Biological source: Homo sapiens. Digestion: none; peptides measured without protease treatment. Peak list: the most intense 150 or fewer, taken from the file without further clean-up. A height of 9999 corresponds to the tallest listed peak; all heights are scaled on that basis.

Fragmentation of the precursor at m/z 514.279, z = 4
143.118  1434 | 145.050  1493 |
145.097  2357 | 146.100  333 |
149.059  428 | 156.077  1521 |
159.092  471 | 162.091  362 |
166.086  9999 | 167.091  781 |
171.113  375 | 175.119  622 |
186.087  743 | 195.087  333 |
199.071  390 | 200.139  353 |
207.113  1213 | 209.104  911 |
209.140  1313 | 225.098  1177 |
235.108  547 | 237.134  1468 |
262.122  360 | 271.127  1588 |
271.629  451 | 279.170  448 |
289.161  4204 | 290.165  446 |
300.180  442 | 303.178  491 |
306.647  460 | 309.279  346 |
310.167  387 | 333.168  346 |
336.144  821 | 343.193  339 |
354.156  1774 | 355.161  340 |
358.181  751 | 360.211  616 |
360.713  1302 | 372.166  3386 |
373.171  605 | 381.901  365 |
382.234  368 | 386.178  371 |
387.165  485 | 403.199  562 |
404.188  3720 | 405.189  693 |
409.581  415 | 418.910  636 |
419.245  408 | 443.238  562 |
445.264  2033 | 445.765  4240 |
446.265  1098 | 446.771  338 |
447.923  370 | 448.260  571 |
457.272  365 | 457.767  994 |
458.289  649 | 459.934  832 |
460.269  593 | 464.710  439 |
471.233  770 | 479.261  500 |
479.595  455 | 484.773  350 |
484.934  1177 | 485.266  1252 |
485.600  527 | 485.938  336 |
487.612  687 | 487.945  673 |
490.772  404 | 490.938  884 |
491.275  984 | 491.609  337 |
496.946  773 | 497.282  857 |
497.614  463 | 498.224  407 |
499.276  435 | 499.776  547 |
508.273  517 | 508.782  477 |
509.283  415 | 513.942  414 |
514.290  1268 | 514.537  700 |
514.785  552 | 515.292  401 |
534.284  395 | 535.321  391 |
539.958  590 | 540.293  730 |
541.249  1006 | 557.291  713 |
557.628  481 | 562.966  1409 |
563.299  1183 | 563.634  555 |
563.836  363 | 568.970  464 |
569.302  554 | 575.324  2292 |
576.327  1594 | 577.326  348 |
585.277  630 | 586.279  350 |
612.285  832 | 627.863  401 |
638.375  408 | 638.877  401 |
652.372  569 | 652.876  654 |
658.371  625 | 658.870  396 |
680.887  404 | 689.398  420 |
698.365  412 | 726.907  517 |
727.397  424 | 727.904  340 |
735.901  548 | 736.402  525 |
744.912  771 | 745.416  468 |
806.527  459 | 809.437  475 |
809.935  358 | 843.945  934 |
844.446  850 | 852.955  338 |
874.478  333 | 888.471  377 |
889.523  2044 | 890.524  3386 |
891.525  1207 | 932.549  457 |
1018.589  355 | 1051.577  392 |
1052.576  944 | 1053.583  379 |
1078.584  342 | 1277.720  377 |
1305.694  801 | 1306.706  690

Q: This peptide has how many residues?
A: 18 residues.

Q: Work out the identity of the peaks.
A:
- y1, 166.086
- y2, 279.170
- b2, 235.108
- b3, 372.166
- b4, 471.233
- b5, 585.277
- b6, 698.365
- b11²⁺, 652.372
- b12²⁺, 680.887
- b13²⁺, 744.912
- b13³⁺, 496.946
- b14²⁺, 809.437
- b14³⁺, 539.958
- b15²⁺, 852.955
- b15³⁺, 568.970
- b16²⁺, 888.471
- y13-NH3²⁺, 726.907
- b3-H2O, 354.156
- b13-H2O²⁺, 735.901
- b15-H2O²⁺, 843.945
- a2, 207.113
- a4, 443.238
- y1 isotope, 167.091
- b3-H2O isotope, 355.161
- b3 isotope, 373.171
- b13³⁺ isotope, 497.282
- b13³⁺ 2nd isotope, 497.614
- b14³⁺ isotope, 540.293
- b15³⁺ isotope, 569.302
- b5 isotope, 586.279
- b11²⁺ isotope, 652.876
- b13-H2O²⁺ isotope, 736.402
- b13²⁺ isotope, 745.416
- b14²⁺ isotope, 809.935
- b15-H2O²⁺ isotope, 844.446

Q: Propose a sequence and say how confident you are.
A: FSHVNIKLRAHGQESAIF
Probability correct: 99%
Alternative assignments: nothing close

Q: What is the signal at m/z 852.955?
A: That's b15²⁺ at m/z 852.955, in other words the first 15 residues (FSHVNIKLRAHGQES), charge 2+.